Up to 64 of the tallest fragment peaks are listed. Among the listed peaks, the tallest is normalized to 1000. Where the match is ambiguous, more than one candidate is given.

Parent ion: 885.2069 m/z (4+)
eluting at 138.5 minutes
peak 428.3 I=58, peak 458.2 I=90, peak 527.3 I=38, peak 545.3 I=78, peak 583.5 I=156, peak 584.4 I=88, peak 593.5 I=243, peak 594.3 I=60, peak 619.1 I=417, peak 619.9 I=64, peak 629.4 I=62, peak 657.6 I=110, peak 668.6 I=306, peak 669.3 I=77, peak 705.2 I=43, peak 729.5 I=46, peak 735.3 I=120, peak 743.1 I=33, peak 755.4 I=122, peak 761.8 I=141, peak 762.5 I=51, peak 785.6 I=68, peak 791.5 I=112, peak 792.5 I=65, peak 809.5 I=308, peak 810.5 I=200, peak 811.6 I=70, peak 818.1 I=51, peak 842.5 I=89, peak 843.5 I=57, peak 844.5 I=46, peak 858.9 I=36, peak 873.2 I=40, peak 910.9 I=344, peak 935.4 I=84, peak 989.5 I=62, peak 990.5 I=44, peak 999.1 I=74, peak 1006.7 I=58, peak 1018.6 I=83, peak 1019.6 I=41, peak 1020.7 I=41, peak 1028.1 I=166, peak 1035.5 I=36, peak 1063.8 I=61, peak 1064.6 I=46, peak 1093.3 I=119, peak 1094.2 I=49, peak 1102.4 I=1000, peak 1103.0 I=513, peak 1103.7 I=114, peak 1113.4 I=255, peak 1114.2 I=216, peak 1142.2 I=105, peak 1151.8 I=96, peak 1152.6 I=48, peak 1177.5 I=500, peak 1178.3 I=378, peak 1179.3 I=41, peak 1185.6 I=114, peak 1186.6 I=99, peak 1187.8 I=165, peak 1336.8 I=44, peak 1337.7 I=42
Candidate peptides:
* [+229.1629]-FVFSVPQMAVPEGDLHAAVGAPVM[+15.9949]SPLSPGER 90%
Monoisotopic mass: 3536.7999 Da | Intensity explained: 61% | Cleavages seen: 13 of 31 | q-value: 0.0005 | Order not shown by the fragments: F1-V5, P6-M8, P11-A17, G20-A21, P22-V23, P26-L27, P29-R32
Matched peaks:
y4	458.2
y5	545.3
y7	755.4
y8	842.5
y9	989.5
y11	1185.6
y11(2+)	593.5
y13(2+)	657.6
y22(2+)	1102.4
y22(3+)	735.3
y23(2+)	1151.8
y27(3+)	910.9
b5	809.5
b8(2+)	583.5
b9(2+)	619.1
b10(2+)	668.6
b17(2+)	1028.1
b18(2+)	1063.8
b19(2+)	1113.4
b21(2+)	1177.5
y5-H2O	527.3
b5-H2O	791.5
b5-H2O iso1	792.5
b5 iso1	810.5
y8 iso1	843.5
y9 iso1	990.5
y11 iso1	1186.6

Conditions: Organism of origin: Homo sapiens. Experimental condition: fraction: 2. Protein digestion was performed with trypsin. Acquired on Orbitrap Fusion Lumos with CID. Fragments were measured at unit resolution, so match them within 0.5 m/z.